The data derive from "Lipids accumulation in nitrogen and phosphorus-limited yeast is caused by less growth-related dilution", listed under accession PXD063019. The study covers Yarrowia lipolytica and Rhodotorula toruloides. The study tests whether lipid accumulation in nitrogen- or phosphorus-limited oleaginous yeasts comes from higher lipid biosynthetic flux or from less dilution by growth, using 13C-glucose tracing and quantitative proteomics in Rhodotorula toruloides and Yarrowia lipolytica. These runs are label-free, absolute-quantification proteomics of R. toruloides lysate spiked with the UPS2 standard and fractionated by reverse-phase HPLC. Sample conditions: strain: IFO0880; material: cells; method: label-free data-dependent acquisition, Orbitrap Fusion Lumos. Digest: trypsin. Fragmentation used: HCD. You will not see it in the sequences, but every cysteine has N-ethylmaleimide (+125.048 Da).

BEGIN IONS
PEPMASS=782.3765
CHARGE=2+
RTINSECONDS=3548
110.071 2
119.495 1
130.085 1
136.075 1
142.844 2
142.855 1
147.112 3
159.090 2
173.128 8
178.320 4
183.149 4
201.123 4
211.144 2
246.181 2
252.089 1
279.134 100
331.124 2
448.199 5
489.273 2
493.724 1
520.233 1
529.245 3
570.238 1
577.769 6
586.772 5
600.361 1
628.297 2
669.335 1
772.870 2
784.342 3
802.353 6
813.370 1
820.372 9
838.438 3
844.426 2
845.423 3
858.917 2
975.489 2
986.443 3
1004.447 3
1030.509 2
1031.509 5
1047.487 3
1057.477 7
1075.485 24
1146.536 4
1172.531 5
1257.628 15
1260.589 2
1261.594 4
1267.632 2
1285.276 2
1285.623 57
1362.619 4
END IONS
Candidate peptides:
  FYHPSSTPSAPIPY (90%)
PTMs: none; Monoisotopic mass: 1562.7405 Da; Precursor error: -1.3 ppm; Bonds covered: 5 of 13; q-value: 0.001; Measured neutral mass: 1562.738 Da; Termini: one end was not made by the enzyme
Fragment matches:
imm(H)	110.071
imm(Y)	136.075
int(PI-CO)	183.149
int(PI)	211.144
y2+	279.134
b3+	448.199
y4+	489.273
b9-H2O++	493.724
b10-H2O++	529.245
b11-H2O++	577.769
b11++	586.772
b7-H2O+	802.353
b9-H2O+	986.443
b9+	1004.447
a10+	1047.487
b10-H2O+	1057.477
b10+	1075.485
b11+	1172.531
a12+	1257.628
b12+	1285.623